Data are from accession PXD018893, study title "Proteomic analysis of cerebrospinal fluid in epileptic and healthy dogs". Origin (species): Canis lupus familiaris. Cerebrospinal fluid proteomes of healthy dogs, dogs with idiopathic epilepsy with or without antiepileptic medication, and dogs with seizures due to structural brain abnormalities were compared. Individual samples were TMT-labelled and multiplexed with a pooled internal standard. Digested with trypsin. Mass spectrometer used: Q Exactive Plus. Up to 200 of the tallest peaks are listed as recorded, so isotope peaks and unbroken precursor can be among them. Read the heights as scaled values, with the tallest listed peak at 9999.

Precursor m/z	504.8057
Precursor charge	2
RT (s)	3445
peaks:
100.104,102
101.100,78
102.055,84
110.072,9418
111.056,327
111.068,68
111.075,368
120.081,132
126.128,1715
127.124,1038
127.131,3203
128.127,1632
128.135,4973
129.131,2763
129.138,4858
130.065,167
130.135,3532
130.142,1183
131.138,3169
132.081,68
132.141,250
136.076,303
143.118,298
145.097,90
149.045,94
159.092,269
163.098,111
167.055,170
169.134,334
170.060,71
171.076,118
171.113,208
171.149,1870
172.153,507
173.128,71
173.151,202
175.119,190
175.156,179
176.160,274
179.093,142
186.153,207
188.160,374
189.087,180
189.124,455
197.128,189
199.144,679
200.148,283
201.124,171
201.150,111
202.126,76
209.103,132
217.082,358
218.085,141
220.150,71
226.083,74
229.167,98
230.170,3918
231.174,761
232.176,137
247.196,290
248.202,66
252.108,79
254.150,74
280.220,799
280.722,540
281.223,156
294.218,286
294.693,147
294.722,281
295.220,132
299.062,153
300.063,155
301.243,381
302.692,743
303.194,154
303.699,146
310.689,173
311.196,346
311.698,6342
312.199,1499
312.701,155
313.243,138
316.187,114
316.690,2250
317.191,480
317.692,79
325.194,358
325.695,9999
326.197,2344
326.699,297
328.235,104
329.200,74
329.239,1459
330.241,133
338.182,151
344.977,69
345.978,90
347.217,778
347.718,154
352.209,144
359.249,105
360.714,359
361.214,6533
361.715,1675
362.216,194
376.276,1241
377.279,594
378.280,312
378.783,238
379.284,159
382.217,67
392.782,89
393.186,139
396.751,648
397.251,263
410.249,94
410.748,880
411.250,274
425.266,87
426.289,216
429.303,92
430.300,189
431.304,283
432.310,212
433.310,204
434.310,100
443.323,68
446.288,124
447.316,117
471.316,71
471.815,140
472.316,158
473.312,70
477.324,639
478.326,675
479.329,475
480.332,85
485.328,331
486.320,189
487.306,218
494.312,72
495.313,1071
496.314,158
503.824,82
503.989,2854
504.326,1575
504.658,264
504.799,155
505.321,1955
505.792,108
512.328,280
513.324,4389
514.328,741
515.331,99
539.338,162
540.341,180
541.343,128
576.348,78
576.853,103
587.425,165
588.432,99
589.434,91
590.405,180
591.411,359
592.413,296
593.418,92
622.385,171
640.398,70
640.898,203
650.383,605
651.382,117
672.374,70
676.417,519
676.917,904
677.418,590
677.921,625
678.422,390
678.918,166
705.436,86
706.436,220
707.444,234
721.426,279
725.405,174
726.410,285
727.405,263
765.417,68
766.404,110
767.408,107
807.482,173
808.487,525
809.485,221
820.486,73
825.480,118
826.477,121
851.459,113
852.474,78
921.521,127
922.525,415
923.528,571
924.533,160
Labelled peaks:
110.072: Imm-H
111.075: Imm-H isotope
126.128: reporter ion
127.124: reporter ion
127.131: reporter ion
128.127: reporter ion
128.135: reporter ion
129.131: reporter ion
129.138: reporter ion
130.135: reporter ion
130.142: reporter ion
131.138: reporter ion
132.141: reporter ion isotope
171.113: y2-18
171.149: int. VV-28
172.153: int. VV-28 isotope
189.124: y2
199.144: int. VV
209.103: int. HA
230.170: tag ion
231.174: tag ion isotope
232.176: tag ion 2nd isotope
301.243: a1
316.690: b4-18(2+)
317.191: b4-18(2+) isotope
317.692: b4-18(2+) 2nd isotope
325.695: b4(2+)
326.197: b4(2+) isotope
326.699: b4(2+) 2nd isotope
329.239: b1
330.241: b1 isotope
352.209: b5-18(2+)
361.214: b5(2+)
361.715: b5(2+) isotope
362.216: b5(2+) 2nd isotope
393.186: int. PSHA
410.748: b6(2+)
411.250: b6(2+) isotope
426.289: b2
485.328: a3
495.313: b3-18
496.314: b3-18 isotope
513.324: b3
514.328: b3 isotope
515.331: b3 2nd isotope
622.385: a4
650.383: b4
651.382: b4 isotope
721.426: b5
820.486: b6
Hits:
1) (+229.16)-VPSHAVVA (highly likely)
Modified residues: a TMT 6/10/11-plex tag on the N-terminus | Elemental formula: C43[13C]4H78N11[15N]O12 | Calculated mass: 1007.5967 Da | Mass error: +0.2 ppm | Bond coverage: 6 of 7 | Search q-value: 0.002 | Residues the ladder does not order: V7-A8